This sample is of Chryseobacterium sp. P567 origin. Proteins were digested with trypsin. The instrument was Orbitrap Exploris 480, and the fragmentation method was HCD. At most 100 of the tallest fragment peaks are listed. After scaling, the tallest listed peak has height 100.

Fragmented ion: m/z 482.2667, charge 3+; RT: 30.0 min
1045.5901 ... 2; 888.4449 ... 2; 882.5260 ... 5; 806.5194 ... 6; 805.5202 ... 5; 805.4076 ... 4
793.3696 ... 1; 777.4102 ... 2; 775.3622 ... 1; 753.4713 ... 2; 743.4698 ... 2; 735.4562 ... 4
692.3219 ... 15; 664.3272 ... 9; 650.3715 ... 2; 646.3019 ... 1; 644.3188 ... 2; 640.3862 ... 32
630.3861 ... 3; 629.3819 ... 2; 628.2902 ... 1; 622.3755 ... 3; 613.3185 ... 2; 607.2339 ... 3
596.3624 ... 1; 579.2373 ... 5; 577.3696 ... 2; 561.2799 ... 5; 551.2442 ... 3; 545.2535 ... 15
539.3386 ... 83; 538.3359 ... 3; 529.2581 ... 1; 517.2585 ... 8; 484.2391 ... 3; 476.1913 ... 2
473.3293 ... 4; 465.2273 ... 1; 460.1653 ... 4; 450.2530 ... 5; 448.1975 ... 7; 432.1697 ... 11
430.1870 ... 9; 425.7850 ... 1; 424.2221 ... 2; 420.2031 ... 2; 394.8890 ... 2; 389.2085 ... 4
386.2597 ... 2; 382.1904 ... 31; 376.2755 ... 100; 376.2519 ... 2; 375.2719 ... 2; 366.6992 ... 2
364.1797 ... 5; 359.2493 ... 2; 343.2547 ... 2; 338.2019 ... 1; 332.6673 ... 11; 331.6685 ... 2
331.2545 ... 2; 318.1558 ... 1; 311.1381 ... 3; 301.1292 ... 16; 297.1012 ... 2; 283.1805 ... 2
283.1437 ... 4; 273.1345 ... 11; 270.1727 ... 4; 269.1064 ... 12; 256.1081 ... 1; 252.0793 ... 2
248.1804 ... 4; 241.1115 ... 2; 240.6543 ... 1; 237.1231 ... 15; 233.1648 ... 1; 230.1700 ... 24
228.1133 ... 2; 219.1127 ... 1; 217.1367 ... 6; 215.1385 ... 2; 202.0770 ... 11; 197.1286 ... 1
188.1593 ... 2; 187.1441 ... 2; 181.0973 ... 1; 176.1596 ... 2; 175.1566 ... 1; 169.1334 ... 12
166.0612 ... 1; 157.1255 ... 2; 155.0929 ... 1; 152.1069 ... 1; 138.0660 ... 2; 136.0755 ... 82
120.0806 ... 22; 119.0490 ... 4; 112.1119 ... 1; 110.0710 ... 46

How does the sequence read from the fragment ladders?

Given a precursor m/z of 482.2667 and a charge of 3+, the neutral mass equals 1443.778 Da.

y ions: C-terminus first, starting mass water plus a proton (19.018):
y1 376.2755: +357.2577 = K(+229.16)
y2 539.3386: +163.0631 = Y
y3 640.3862: +101.0476 = T
y4 753.4713: +113.0851 = L/I
Beyond the last y ion, up to the whole peptide (MH+): 691.31 = an open gap

Starting from a proton (1.007), the b series reads from the N-terminus:
b? 382.1904: +381.1831 = an open gap
b? 545.2535: +163.0631 = Y
b? 692.3219: +147.0684 = F
b? 805.4076: +113.0857 = L/I
The whole peptide (MH+ - H2O) lies 621.37 above the last b ion, matching an open gap

These singly charged ions give only part of the sequence: (381.1831 Da)YFLTYK(+229.16). Mass does not tell L from I, so L stands for either.

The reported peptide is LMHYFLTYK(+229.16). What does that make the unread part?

LMH accounts for the 381.1831 gap (calc. 381.183).
The whole peptide comes to 1443.779 Da, against 1443.778 measured.

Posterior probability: 0.99
Annotated peaks: 376.2755 y1; 539.3386 y2; 136.0755 imm. Y; 110.0710 imm. H; 640.3862 y3; 382.1904 b3; 230.1700 intact tag; 120.0806 imm. F; 301.1292 int HY; 545.2535 b4; 692.3219 b5; 269.1064 int MH; 432.1697 int MHY; 273.1345 int HY-CO; 664.3272 a5; 517.2585 a4; 448.1975 int HYF; 217.1367 a2; 579.2373 int MHYF; 882.5260 y5-H2O; 364.1797 b3-H2O; 561.2799 int HYFL; 270.1727 y2++; 805.4076 b6; 283.1437 int YF-CO; 735.4562 y4-H2O; 622.3755 y3-H2O; 311.1381 int YF; 241.1115 int MH-CO; 424.2221 int YFL; 1045.5901 y6-H2O; 359.2493 y1-NH3; 215.1385 int LT; 777.4102 a6; 187.1441 int LT-CO; 753.4713 y4; 888.4449 b7-H2O; 197.1286 int LT-H2O